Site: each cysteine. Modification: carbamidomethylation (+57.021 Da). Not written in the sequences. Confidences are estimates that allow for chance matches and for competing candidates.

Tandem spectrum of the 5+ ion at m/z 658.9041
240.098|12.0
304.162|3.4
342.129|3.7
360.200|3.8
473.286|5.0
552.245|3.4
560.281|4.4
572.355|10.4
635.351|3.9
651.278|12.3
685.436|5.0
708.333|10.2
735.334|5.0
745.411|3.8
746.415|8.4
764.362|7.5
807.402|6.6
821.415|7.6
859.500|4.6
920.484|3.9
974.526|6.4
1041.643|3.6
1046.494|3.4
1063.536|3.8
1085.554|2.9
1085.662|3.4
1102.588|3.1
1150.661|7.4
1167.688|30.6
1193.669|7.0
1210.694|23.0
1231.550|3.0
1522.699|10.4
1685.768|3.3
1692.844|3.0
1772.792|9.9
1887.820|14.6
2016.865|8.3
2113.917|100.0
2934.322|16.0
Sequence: EQVGDEHIGVIPEDSYYKDQSHLSMEER [90%]
Chemical formula: C140H212N38O52S | Calculated monoisotopic mass: 3289.4834 Da | Mass error: +0.2 ppm | Share of listed intensity explained: 54% | Bond coverage: 11 of 27 | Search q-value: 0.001 | Protein: Uridine kinase (udk, A0A0M7DEK2) | Protein positions: 80-107 | Observed mass: 3289.484 Da | Order not shown by the fragments: E1-V3, G4-I11, Y17-K18, D19-H22, S24-E26, E27-R28
Peak assignments:
mz,ion
304.16,y2
651.28,y5
764.36,y6
1231.55,y10
1522.70,y12
1685.77,y13
1772.79,y14
1887.82,y15
2016.87,y16
2113.92,y17
2934.32,y25
240.10,b2-H2O
1046.49,b10-H2O
342.13,internal PED

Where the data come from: Sample organism: Enterobacter cloacae. Sample conditions: strain: ATCC 23355; material: cell lysate; extract: streptavidin enrichment of click-labelled proteins. Peptides were produced with trypsin as the protease. Tandem mass spectra were obtained on Q Exactive Plus. Fragments with a clear isotope pattern were recalculated as singly charged ions.